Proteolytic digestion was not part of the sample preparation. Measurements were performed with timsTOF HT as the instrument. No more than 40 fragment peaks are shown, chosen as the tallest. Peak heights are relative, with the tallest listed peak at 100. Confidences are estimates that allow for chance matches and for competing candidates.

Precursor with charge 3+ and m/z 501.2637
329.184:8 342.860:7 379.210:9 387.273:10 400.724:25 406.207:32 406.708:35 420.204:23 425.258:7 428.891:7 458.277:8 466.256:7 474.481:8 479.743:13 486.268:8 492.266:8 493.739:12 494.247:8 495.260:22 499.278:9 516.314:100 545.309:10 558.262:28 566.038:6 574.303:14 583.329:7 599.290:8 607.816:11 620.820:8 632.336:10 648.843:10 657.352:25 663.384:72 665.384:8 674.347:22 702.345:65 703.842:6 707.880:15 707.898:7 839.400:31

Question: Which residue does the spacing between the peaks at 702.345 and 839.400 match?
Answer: The match is histidine (H): gap 137.055, residue mass 137.059.

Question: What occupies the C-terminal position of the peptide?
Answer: Arginine, R.

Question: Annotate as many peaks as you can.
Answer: 387.273 y3 +VLR | 516.314 y4 +E | 663.384 y5 +F | 400.724 y6++ +H | 607.816 y9++ +REE | 657.352 y10++ +V | 707.880 y11++ +T | 702.345 b6 | 839.400 b7 +H | 420.204 b7++ | 493.739 b8++ +F | 558.262 b9++ +E | 648.843 y10-NH3++ | 674.347 a6 | 495.260 p-H2O+++ | 486.268 TVRE internal

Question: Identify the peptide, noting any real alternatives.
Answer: STVREEHFEVLR
Confidence in the match: 0.99

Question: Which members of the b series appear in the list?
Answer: b6, b7, b8 and b9.

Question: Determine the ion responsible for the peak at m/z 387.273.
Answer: It is y3 at m/z 387.273: the last 3 residues (VLR), charge 1+.